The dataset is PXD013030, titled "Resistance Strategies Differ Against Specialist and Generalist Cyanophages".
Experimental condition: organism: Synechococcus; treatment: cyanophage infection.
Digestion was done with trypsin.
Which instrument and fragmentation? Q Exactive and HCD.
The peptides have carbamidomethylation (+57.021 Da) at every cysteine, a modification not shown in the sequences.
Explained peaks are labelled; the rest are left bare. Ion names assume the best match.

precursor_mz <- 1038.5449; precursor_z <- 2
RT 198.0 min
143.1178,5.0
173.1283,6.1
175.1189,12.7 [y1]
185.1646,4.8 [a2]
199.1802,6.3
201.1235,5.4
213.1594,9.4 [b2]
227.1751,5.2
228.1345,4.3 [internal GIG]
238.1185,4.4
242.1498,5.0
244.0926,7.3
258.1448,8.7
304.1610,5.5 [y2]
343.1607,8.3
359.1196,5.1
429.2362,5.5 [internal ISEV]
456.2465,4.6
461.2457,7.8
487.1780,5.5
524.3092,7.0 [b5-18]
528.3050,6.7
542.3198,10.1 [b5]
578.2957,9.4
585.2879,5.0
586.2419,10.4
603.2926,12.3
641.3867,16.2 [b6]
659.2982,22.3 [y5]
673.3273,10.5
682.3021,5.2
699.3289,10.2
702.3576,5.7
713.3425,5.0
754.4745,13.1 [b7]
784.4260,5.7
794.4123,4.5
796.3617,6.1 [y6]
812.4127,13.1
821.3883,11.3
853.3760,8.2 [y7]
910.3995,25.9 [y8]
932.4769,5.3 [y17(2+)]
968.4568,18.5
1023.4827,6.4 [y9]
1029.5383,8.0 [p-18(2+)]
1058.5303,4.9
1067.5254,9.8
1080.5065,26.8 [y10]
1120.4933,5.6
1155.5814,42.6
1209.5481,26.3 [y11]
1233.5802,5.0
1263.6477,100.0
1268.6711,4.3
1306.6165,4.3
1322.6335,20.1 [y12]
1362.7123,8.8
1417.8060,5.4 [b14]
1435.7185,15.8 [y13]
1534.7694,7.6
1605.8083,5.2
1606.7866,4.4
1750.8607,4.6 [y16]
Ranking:
1. VLISEVLIEGIGGHPEEER - 90%
PTMs: none | Formula: C91H150N24O31 | Calculated monoisotopic mass: 2075.0899 Da | Error: -7.0 ppm | Backbone bonds with an ion: 14 of 18 | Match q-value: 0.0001 | Residues whose order the peaks leave open: V1-L2, S4-E5, P15-E17
Apparently also in the isolation window: LIDQDQVPVVFGGWTSASR (2+), giving 227.18 is b2 | 585.29 is b5 | 713.34 is b6 | 812.41 is b7 | 821.39 is y8 | 968.46 is y9 | 1067.53 is y10 | 1263.65 is y12 | 1362.71 is y13 | 1605.81 is y15